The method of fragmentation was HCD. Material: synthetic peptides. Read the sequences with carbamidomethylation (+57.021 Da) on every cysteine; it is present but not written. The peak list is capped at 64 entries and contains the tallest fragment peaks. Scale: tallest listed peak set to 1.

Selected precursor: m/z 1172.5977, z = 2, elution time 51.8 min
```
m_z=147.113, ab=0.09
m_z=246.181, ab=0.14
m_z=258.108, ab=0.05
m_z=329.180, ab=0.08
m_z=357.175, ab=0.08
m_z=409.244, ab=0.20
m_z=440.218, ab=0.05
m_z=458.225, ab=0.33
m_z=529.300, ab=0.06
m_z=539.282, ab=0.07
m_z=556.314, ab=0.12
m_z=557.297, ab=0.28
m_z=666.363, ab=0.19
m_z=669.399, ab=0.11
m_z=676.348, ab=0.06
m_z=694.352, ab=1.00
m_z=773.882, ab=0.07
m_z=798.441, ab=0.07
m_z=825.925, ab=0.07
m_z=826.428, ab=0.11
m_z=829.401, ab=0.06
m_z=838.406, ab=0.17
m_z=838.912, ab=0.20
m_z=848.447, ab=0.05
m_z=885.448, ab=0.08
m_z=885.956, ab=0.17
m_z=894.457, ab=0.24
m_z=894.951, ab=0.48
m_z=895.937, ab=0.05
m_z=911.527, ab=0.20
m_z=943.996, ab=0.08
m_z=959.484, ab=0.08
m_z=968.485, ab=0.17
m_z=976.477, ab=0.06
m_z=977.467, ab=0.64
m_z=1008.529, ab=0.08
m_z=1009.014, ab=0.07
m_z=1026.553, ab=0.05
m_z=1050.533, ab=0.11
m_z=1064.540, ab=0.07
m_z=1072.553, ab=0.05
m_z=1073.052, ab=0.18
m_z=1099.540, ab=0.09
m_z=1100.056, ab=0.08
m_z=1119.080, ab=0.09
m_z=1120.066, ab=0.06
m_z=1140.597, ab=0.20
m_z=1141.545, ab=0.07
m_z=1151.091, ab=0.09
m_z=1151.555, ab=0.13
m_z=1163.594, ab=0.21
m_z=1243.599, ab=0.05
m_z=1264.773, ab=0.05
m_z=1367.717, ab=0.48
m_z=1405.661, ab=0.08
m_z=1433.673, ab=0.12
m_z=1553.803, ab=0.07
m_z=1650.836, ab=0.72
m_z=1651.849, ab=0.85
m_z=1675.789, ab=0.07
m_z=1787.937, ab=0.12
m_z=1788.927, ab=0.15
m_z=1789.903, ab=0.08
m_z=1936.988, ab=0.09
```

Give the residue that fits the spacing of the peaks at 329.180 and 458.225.
Peak-to-peak difference 129.045; matches glutamate (E), residue mass 129.043.

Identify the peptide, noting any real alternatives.
1. TVQEVHPGEPPFDLELFYVK, 99%

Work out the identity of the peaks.
147.11 (y1) | 246.18 (y2) | 258.11 (QE internal) | 329.18 (b3) | 357.18 (VQE internal) | 409.24 (y3) | 440.22 (b4-18) | 458.23 (b4) | 529.30 (a5) | 539.28 (b5-18) | 556.31 (y4) | 557.30 (b5) | 666.36 (a6) | 669.40 (y5) | 676.35 (b6-18) | 694.35 (b6) | 773.88 (b14^2+) | 798.44 (y6) | 825.93 (y14^2+) | 826.43 (y14^2+ 13C) | 829.40 (b15-18^2+) | 838.41 (b15^2+) | 838.91 (b15^2+ 13C) | 885.45 (y15-18^2+) | 885.96 (y15-17^2+) | 894.46 (y15^2+) | 894.95 (b16^2+) | 911.53 (y7) | 944.00 (y16^2+) | 959.48 (b17-18^2+) | 968.49 (b17^2+) | 977.47 (b9) | 1008.53 (y17^2+) | 1026.55 (y8) | 1072.55 (y18^2+) | 1099.54 (b19^2+) | 1163.59 (prec-18^2+) | 1367.72 (y11) | 1433.67 (b13) | 1553.80 (y13) | 1650.84 (y14) | 1651.85 (y14 13C) | 1675.79 (b15)

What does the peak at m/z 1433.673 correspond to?
m/z 1433.673 is labelled b13, which refers to the first 13 residues (TVQEVHPGEPPFD), charge 1+.

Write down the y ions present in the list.
y1, y2, y3, y4, y5, y6, y7, y8, y11, y13, y14, y15, y16, y17 and y18.